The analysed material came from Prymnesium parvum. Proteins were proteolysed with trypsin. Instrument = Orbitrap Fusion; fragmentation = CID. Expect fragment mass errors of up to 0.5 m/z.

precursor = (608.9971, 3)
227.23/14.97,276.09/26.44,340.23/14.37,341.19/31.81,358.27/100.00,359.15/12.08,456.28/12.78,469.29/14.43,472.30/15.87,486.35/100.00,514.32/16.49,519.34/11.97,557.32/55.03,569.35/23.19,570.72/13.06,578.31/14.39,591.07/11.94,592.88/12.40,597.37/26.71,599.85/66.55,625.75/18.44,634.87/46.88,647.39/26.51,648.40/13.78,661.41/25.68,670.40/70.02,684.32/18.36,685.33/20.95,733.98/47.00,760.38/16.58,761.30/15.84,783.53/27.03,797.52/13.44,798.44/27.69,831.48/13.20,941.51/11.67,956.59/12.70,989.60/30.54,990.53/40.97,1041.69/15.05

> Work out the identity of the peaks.
y3 +PNK 358.27, y4 +Q 486.35, y5 +A 557.32, y6 +L 670.40, y7 +Q 798.44, y10 +TAA 1041.69, y11^2 +V 570.72, y14^2 +LNV 733.98, y15^2 +V 783.53, b5 472.30, b7 +NV 685.33, b10 +VTA 956.59, b11^2 +A 514.32, b12^2 +Q 578.31, b13^2 +L 634.87, y3-18 340.23, y4-17 469.29, b14-18^2 661.41, b4-18 or y3-17 341.19, b12-18^2 or b6-17 569.35

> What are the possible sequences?
1. DGSVLNVVTAAQLAQPNK, 0.99

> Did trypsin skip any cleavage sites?
Missed cleavages: none.

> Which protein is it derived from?
4-hydroxy-3-methylbut-2-en-1-yl diphosphate synthase (ferredoxin), chloroplastic (AB1Y20_000361, A0AB34K8B9), residues 407 to 424.

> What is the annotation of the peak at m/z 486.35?
mz=486.35; ion=y4; description=the last 4 residues (QPNK), charge 1+

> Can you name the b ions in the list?
b5, b7, b10, b11, b12 and b13.